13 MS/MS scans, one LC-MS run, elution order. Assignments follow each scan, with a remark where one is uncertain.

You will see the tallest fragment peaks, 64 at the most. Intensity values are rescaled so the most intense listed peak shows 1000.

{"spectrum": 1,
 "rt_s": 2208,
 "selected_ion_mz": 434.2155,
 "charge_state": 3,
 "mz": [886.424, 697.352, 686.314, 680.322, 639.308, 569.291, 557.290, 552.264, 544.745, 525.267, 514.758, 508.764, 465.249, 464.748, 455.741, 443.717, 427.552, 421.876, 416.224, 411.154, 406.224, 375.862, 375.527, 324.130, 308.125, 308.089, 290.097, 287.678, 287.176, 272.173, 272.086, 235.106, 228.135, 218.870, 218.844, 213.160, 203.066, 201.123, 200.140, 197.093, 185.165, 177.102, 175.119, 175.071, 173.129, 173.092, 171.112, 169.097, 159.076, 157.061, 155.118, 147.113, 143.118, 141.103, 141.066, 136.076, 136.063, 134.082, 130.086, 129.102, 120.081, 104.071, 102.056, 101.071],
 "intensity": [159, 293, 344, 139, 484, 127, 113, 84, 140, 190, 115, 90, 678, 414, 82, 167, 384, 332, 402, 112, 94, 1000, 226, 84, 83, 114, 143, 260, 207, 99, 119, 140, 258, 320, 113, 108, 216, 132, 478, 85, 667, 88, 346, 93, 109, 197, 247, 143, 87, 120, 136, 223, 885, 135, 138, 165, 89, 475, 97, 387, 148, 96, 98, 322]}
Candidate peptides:
1) LVSDSLSEH(cam)EK | 0.25
2) LVSDSLSEHE(cam)K | 0.05
3) LVSDSLSE(cam)HEK | 0.05
Same sequence; the site is what is uncertain.
Peaks accounted for (top candidate): imm. E = 102.056 | y1-H2O = 129.102 | y1-NH3 = 130.086 | y1 = 147.113 | a2 = 185.165 | b2 = 213.160 | y7++ = 443.717 | y9++ = 544.745 | y5 = 686.314 | y7 = 886.424

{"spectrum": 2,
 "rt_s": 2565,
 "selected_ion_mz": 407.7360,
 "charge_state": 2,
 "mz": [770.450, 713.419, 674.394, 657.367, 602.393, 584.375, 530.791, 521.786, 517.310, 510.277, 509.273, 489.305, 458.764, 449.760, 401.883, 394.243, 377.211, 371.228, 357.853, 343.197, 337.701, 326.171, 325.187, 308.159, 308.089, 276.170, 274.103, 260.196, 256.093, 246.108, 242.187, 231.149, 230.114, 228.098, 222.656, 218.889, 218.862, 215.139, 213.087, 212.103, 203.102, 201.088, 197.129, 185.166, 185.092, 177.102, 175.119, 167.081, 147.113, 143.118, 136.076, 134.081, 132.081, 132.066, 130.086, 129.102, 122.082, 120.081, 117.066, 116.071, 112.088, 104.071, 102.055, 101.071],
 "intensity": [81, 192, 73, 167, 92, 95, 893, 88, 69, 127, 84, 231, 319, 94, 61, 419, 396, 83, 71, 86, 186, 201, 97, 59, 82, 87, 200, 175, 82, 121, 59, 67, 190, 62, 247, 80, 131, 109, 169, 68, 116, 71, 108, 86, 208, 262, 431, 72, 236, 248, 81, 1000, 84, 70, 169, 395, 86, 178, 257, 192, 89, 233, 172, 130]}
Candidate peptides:
1) TE(-h2o)LTQIK | 0.60
2) T(-h2o)ELTQIK | 0.30
Same sequence; the site is what is uncertain.
Peaks accounted for (top candidate): imm. Q = 101.071 | y1-H2O = 129.102 | y1-NH3 = 130.086 | y1 = 147.113 | a2 = 185.092 | b2 = 213.087 | y2-H2O = 242.187 | y2 = 260.196 | b3-H2O = 308.159 | b3 = 326.171 | y3-NH3 = 371.228 | y4 = 489.305 | y5-H2O = 584.375 | y5 = 602.393 | y6 = 713.419

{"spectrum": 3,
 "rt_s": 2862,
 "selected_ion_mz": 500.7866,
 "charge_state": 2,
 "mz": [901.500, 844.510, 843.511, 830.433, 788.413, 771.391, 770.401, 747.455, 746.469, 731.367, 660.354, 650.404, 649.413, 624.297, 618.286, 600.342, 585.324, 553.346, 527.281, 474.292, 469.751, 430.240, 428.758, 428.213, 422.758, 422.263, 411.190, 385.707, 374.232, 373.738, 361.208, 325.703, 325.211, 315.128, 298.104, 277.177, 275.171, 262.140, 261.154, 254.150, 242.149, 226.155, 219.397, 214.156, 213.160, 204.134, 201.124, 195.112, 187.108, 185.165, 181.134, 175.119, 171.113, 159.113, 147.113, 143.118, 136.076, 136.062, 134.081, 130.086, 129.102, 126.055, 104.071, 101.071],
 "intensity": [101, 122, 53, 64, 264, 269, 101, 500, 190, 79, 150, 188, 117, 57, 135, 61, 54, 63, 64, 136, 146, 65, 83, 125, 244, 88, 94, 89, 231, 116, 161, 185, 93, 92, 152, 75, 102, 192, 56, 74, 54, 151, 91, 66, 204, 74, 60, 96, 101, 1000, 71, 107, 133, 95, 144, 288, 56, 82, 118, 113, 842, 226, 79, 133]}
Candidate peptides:
1) VIQE(cam)IVDK | 0.90
Peaks accounted for: imm. Q = 101.071 | y1-H2O = 129.102 | y1-NH3 = 130.086 | y1 = 147.113 | a2 = 185.165 | b2 = 213.160 | y2 = 262.140 | y3 = 361.208 | y6-H2O++ = 385.707 | IQE(cam) internal = 428.213 | y4 = 474.292 | b4 = 527.281 | y5 = 660.354 | y6-H2O = 770.401 | y6-NH3 = 771.391 | y6 = 788.413 | y7 = 901.500

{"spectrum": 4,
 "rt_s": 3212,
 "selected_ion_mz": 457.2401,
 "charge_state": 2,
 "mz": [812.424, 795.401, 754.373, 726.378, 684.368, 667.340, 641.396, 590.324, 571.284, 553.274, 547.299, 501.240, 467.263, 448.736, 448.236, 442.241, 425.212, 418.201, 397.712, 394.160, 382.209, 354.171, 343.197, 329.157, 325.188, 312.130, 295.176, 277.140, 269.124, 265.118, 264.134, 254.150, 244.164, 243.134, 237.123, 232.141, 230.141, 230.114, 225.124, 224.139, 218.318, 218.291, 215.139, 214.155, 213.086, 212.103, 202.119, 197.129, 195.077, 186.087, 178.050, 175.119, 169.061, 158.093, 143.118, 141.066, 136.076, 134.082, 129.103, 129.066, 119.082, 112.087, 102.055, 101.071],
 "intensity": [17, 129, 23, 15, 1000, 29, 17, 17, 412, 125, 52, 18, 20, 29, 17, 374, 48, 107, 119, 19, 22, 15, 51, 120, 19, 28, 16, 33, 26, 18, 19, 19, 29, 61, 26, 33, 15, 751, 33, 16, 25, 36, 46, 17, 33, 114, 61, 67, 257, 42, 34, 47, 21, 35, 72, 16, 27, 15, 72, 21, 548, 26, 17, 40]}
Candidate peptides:
1) TQLEIN(-nh3)GR | 0.75
Peaks accounted for: imm. Q = 101.071 | imm. E = 102.055 | imm. R-NH3 = 112.087 | y1-NH3 = 158.093 | y1 = 175.119 | a2 = 202.119 | b2-H2O = 212.103 | b2-NH3 = 213.086 | LE-CO internal = 215.139 | LE-H2O internal = 225.124 | b2 = 230.114 | y2 = 232.141 | LE internal = 243.134 | y5-H2O++ = 277.140 | y3-NH3 = 312.130 | b3-H2O = 325.188 | y3 = 329.157 | b3 = 343.197 | y7-H2O++ = 397.712 | y4-NH3 = 425.212 | y4 = 442.241 | precursor-H2O++ = 448.236 | y5-H2O = 553.274 | y5 = 571.284 | y6-NH3 = 667.340 | y6 = 684.368 | y7-NH3 = 795.401 | y7 = 812.424

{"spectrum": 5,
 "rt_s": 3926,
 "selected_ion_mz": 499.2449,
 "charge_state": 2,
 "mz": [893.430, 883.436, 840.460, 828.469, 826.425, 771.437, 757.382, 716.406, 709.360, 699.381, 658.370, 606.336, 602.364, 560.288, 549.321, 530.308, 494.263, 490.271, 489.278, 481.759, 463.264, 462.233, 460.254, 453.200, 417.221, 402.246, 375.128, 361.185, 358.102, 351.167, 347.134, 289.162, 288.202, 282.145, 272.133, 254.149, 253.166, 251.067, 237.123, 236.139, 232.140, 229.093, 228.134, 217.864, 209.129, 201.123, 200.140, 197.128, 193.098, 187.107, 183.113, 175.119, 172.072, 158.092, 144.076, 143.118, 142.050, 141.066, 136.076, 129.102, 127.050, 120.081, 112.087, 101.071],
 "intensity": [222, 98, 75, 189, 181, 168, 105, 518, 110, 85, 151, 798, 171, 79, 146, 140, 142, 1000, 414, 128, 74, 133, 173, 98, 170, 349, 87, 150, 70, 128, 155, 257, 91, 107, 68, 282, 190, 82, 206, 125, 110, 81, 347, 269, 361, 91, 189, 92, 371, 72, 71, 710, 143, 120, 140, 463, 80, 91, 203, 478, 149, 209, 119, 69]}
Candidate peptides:
1) (cam)-NGYGFINR | 0.65
Peaks accounted for: imm. R-NH3 = 112.087 | imm. F = 120.081 | imm. Y = 136.076 | a1 = 144.076 | y1-NH3 = 158.092 | b1 = 172.072 | y1 = 175.119 | b2 = 229.093 | y2-NH3 = 272.133 | y2 = 289.162 | b3-NH3 = 375.128 | y3 = 402.246 | y5 = 606.336 | y7 = 826.425

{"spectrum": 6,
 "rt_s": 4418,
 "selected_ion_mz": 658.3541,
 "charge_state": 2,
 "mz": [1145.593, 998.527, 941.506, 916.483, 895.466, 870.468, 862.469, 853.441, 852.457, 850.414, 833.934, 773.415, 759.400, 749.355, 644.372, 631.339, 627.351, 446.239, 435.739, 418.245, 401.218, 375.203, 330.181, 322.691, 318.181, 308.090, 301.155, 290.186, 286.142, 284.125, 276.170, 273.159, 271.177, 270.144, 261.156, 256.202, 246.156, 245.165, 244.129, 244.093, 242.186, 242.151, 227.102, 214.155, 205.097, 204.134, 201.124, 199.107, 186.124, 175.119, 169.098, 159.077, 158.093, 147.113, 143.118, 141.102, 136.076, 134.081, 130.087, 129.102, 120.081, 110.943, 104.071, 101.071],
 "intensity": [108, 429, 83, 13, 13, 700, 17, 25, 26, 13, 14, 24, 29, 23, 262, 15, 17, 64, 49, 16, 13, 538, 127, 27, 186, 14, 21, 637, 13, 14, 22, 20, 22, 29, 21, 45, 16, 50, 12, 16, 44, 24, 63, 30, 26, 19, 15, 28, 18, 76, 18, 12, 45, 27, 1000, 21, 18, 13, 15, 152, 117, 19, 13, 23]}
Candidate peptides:
1) (cam)-LFGAPEPSTIAR | 0.85
Peaks accounted for: imm. F = 120.081 | AP-CO internal = 141.102 | a1 = 143.118 | y1-NH3 = 158.093 | AP internal = 169.098 | y1 = 175.119 | PE-CO internal = 199.107 | FG internal = 205.097 | PE internal = 227.102 | y2 = 246.156 | PST internal = 286.142 | a2 = 290.186 | b2 = 318.181 | y6++ = 322.691 | b3 = 375.203 | a4 = 418.245 | y8++ = 435.739 | b4 = 446.239 | y6-NH3 = 627.351 | y6 = 644.372 | y7 = 773.415 | y8-H2O = 852.457 | y8-NH3 = 853.441 | y8 = 870.468 | y9 = 941.506 | y10 = 998.527 | y11 = 1145.593

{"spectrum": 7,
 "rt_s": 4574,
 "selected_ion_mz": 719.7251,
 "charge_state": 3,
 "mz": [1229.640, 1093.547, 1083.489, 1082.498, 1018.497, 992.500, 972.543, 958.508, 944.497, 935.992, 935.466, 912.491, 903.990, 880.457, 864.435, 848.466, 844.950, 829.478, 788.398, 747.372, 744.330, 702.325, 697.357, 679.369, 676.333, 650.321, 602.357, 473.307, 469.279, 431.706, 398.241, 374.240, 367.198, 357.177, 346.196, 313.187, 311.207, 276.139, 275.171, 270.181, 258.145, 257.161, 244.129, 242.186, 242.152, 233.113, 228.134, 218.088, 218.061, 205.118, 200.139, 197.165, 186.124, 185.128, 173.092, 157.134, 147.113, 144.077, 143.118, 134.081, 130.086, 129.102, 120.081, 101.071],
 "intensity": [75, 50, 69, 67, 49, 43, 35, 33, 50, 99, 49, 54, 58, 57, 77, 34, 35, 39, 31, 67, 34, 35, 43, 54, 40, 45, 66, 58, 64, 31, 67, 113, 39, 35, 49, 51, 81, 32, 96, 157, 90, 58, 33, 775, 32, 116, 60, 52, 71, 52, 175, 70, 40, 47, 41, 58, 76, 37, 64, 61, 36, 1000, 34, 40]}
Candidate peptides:
1) (cam)-VIQALAM(ox)KGDVENIEVVQK | 0.70
Peaks accounted for: imm. Q = 101.071 | a1 = 129.102 | y1-NH3 = 130.086 | y1 = 147.113 | AL-CO internal = 157.134 | AL internal = 185.128 | KG internal = 186.124 | NI-CO internal = 200.139 | NI internal = 228.134 | IQ internal = 242.152 | a2 = 242.186 | y2-H2O = 257.161 | y2-NH3 = 258.145 | b2 = 270.181 | y2 = 275.171 | M(ox)K internal = 276.139 | IQA internal = 313.187 | ENI internal = 357.177 | y3 = 374.240 | b3 = 398.241 | b4 = 469.279 | y4 = 473.307 | y5 = 602.357 | y12++ = 679.369 | y14++ = 788.398 | y7 = 829.478 | y15++ = 844.950 | y16-CH4SO++ = 848.466 | y16++ = 880.457 | y17-CH4SO++ = 912.491 | y17-NH3++ = 935.992 | y17++ = 944.497 | y8 = 958.508 | y11 = 1229.640

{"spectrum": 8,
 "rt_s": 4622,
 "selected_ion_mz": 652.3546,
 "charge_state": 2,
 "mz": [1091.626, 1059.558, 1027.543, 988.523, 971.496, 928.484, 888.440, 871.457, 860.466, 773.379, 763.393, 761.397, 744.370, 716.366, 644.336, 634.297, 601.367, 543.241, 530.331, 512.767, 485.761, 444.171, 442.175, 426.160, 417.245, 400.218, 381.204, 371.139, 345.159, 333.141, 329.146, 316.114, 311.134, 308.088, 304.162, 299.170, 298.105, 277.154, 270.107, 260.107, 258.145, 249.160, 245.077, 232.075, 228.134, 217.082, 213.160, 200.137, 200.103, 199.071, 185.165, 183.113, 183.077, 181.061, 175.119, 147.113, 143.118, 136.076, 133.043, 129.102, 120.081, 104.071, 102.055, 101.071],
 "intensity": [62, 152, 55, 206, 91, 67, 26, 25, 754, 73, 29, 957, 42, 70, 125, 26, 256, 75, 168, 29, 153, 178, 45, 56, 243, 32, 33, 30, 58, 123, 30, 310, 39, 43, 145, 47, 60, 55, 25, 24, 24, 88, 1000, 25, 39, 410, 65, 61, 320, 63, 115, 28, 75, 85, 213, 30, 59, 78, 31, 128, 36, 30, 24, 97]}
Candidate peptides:
1) IYVGNLPTD(cam)VR | 0.35
Peaks accounted for: imm. Y = 136.076 | y1 = 175.119 | a2 = 249.160 | b2 = 277.154 | y5 = 644.336 | y7 = 871.457 | y8 = 928.484 | y9 = 1027.543

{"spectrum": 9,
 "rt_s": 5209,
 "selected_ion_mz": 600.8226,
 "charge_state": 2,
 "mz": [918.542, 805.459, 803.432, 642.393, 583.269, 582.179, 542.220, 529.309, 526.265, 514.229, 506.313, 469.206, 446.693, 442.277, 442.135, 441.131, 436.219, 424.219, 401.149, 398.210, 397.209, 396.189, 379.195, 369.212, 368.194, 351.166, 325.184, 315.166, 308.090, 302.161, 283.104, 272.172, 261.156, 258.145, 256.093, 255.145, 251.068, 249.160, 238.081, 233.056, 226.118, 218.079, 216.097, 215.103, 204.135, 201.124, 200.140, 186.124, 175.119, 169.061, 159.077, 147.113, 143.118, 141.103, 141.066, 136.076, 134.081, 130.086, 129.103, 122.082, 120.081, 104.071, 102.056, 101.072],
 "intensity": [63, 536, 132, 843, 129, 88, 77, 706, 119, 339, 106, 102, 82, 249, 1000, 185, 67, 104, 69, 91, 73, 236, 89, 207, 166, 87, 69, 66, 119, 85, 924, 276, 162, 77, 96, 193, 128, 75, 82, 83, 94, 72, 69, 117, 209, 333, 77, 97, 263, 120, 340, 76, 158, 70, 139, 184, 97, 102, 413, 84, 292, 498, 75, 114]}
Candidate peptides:
1) D(-h2o)ANLYISGLPR | 0.90
Peaks accounted for: imm. Y = 136.076 | a2 = 141.066 | b2 = 169.061 | y1 = 175.119 | y2-NH3 = 255.145 | ISG internal = 258.145 | y2 = 272.172 | b3 = 283.104 | a4 = 368.194 | b4 = 396.189 | y4 = 442.277 | y5 = 529.309 | b5-NH3 = 542.220 | y6 = 642.393 | y7 = 805.459 | y8 = 918.542

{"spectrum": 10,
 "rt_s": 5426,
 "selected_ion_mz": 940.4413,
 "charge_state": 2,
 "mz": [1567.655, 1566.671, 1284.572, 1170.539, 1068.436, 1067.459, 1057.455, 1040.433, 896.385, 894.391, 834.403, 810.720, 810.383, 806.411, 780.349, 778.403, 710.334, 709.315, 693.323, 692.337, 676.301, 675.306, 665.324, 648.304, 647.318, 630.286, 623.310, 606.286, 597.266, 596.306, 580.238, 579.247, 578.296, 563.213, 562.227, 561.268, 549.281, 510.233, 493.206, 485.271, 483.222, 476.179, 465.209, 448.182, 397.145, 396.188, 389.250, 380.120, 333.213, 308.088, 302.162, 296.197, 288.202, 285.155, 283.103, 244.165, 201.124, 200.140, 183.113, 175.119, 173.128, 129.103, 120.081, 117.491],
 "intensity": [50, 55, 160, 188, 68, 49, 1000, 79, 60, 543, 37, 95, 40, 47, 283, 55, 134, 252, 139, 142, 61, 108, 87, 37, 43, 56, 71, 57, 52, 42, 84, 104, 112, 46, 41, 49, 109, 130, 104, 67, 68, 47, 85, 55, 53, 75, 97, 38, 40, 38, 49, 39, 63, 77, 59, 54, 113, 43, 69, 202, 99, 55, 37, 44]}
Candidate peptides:
1) LSLD(-h2o)GQNIYNAC(cam)C(cam)TLR | 0.85
Peaks accounted for: a2 = 173.128 | y1 = 175.119 | b2-H2O = 183.113 | b2 = 201.124 | D(-h2o)GQ internal = 283.103 | y2 = 288.202 | b3-H2O = 296.197 | y3 = 389.250 | LD(-h2o)GQ internal = 396.188 | D(-h2o)GQN internal = 397.145 | y4 = 549.281 | b6-H2O = 578.296 | b6 = 596.306 | b7-H2O = 692.337 | b7-NH3 = 693.323 | y5 = 709.315 | y6 = 780.349 | b8-NH3 = 806.411 | y7 = 894.391 | y8-NH3 = 1040.433 | y8 = 1057.455 | y9 = 1170.539 | y10 = 1284.572 | y13 = 1566.671

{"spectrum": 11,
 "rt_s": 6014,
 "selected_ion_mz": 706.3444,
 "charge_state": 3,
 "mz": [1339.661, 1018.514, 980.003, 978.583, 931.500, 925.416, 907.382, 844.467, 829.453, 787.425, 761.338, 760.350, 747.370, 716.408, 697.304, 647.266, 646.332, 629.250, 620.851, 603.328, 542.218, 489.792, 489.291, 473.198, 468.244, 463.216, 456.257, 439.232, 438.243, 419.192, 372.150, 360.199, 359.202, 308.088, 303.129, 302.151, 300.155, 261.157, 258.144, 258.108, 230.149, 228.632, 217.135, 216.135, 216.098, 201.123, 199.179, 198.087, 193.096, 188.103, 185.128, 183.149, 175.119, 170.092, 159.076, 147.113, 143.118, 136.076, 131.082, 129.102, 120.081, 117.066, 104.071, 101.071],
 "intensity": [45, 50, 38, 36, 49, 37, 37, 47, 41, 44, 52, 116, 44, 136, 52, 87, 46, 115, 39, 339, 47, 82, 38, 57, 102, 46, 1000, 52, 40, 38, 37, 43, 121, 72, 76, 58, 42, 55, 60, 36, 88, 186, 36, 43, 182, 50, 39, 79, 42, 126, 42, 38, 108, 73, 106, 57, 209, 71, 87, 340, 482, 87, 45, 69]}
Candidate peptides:
1) (cam)-SASSTSSLFSSSSQLFPPSR | 0.70
Peaks accounted for: imm. Q = 101.071 | a1 = 117.066 | imm. F = 120.081 | AS-CO internal = 131.082 | AS internal = 159.076 | y1 = 175.119 | a2 = 188.103 | b2-H2O = 198.087 | SL internal = 201.123 | b2 = 216.098 | y4++ = 228.632 | LF internal = 261.157 | b3 = 303.129 | y3 = 359.202 | b4-H2O = 372.150 | y4-H2O = 438.243 | y4-NH3 = 439.232 | y4 = 456.257 | b5-H2O = 473.198 | y5 = 603.328 | b7-H2O = 647.266 | y6 = 716.408 | b8-H2O = 760.350 | y7 = 844.467 | b9 = 925.416 | y8 = 931.500 | y12 = 1339.661

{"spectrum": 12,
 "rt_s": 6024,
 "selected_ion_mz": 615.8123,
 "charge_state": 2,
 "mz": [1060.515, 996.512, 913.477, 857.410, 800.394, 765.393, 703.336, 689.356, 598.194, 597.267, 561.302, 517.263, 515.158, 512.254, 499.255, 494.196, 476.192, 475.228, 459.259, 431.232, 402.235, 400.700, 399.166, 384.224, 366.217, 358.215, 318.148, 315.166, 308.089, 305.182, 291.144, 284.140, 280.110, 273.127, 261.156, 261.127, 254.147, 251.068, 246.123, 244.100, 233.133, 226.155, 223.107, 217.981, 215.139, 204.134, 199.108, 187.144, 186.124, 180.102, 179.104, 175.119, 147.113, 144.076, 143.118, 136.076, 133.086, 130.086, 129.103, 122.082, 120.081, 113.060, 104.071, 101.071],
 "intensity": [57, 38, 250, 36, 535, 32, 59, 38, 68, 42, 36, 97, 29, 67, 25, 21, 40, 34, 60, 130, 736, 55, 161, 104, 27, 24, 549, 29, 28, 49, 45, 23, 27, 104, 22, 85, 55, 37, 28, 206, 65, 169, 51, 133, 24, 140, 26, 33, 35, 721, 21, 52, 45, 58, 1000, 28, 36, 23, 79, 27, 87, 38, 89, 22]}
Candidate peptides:
1) (cam)-IM(ox)LPWDPTGK | 0.90
Peaks accounted for: y1-H2O = 129.103 | y1-NH3 = 130.086 | a1 = 143.118 | y1 = 147.113 | y2-H2O = 186.124 | PT internal = 199.108 | y2 = 204.134 | M(ox)L-CO internal = 233.133 | M(ox)L internal = 261.127 | PW internal = 284.140 | y3 = 305.182 | b2 = 318.148 | y4-H2O = 384.224 | PWD internal = 399.166 | y7++ = 400.700 | y4 = 402.235 | b3 = 431.232 | y5-H2O = 499.255 | LPWD internal = 512.254 | y5 = 517.263 | PWDPT internal = 597.267 | y6 = 703.336 | b6-CH4SO = 765.393 | y7 = 800.394 | y8 = 913.477 | y9-CH4SO = 996.512 | y9 = 1060.515

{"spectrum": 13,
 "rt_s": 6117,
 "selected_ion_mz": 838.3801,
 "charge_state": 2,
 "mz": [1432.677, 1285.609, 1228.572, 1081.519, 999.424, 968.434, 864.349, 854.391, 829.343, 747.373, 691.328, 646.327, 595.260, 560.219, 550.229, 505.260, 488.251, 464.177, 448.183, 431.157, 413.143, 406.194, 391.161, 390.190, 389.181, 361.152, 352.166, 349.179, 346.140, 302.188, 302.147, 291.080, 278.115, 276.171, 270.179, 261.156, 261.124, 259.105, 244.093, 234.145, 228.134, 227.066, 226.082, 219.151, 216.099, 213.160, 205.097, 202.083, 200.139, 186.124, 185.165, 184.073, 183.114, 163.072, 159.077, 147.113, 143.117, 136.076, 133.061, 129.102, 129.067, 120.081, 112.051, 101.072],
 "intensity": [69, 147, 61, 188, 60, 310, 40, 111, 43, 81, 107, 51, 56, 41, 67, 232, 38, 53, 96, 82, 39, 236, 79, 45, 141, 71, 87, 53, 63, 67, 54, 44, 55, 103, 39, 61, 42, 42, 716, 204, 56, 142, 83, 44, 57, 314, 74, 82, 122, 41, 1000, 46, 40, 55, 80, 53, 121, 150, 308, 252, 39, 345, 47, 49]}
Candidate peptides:
1) DQFGFINYE(cam)VGDSK | 0.90
Peaks accounted for: imm. Q = 101.072 | imm. F = 120.081 | y1-H2O = 129.102 | imm. Y = 136.076 | y1 = 147.113 | IN-CO internal = 200.139 | FG internal = 205.097 | a2 = 216.099 | b2-H2O = 226.082 | b2-NH3 = 227.066 | IN internal = 228.134 | y2 = 234.145 | b2 = 244.093 | NY internal = 278.115 | FGF internal = 352.166 | b3 = 391.161 | y4 = 406.194 | b4-NH3 = 431.157 | b4 = 448.183 | NYE(cam) internal = 464.177 | y5 = 505.260 | y6 = 691.328 | y7 = 854.391 | y8 = 968.434 | y9 = 1081.519 | y11 = 1285.609 | y12 = 1432.677

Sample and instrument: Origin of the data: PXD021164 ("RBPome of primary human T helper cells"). Sample species: Homo sapiens. The sample: material: CD4+ T helper cells (TH0 culture); treatment: UV crosslinking; extract: oligo-dT RNA interactome capture eluate, RNase treated. The digesting enzyme was trypsin. Fragmentation by HCD; spectra measured on Q Exactive HF.